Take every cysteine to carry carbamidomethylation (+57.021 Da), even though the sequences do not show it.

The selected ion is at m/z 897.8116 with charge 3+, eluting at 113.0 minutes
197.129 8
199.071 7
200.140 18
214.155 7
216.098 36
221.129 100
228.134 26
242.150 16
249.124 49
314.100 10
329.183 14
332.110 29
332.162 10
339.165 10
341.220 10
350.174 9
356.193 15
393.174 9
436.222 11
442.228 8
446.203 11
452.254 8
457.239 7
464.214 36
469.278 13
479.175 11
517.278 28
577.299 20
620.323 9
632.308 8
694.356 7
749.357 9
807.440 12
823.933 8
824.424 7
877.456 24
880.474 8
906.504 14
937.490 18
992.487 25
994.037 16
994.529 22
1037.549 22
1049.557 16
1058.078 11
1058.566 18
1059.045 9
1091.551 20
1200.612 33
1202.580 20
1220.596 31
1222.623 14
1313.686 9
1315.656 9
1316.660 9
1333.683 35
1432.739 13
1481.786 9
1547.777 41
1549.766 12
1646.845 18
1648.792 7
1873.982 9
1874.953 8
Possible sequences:
* TFTNIQINLVDVLEVDKENMTVR (90%)
Modifications: none
Elemental formula: C117H195N31O39S
Error: +6.7 ppm
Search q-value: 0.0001
Protein match: Delta(24)-sterol reductase (101738979, A0A8R2AHW6)
Neutral mass: 2690.413 Da
Order not fixed by the main ion series: T1-F2, N19-R23
Labelled peaks:
197.129 8 ?
199.071 7 ?
200.140 18 NI-CO internal
214.155 7 IQ-CO internal
216.098 36 TN internal
221.129 100 a2
228.134 26 NI internal
242.150 16 IQ internal
249.124 49 b2
314.100 10 ?
329.183 14 TNI internal
332.110 29 ?
332.162 10 b3-H2O
339.165 10 ?
341.220 10 INL internal
350.174 9 b3
356.193 15 NIQ internal
393.174 9 ?
436.222 11 a4
442.228 8 NLVD internal
446.203 11 b4-H2O
452.254 8 ?
457.239 7 TNIQ internal
464.214 36 b4
469.278 13 NIQI internal
479.175 11 ?
517.278 28 ?
577.299 20 b5
620.323 9 y5
632.308 8 ?
694.356 7 ?
749.357 9 y6
807.440 12 ?
823.933 8 y14^2+
824.424 7 ?
877.456 24 y7
880.474 8 y15^2+
906.504 14 ?
937.490 18 y16^2+
992.487 25 y8
994.037 16 y17^2+
994.529 22 ?
1037.549 22 ?
1049.557 16 y18-NH3^2+
1058.078 11 y18^2+
1058.566 18 ?
1059.045 9 ?
1091.551 20 y9
1200.612 33 b21-H2O^2+
1202.580 20 y10-H2O
1220.596 31 y10
1222.623 14 ?
1313.686 9 ?
1315.656 9 y11-H2O
1316.660 9 y11-NH3
1333.683 35 y11
1432.739 13 y12
1481.786 9 ?
1547.777 41 y13
1549.766 12 ?
1646.845 18 y14
1648.792 7 ?
1873.982 9 y16
1874.953 8 ?
Probably co-isolated: EPSPALYMVLNYELR (2+, m/z 897.96): y5 694.36, y6 807.44, y7 906.50, y8 1037.55, y12 1481.79

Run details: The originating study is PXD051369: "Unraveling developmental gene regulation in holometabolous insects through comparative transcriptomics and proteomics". Sample species: Bombyx mori. Experimental condition: material: whole animal; time: egg, freshly laid (white); stage: egg. The protease used was trypsin. The instrument in this experiment was Orbitrap Exploris 480; ions were fragmented by HCD.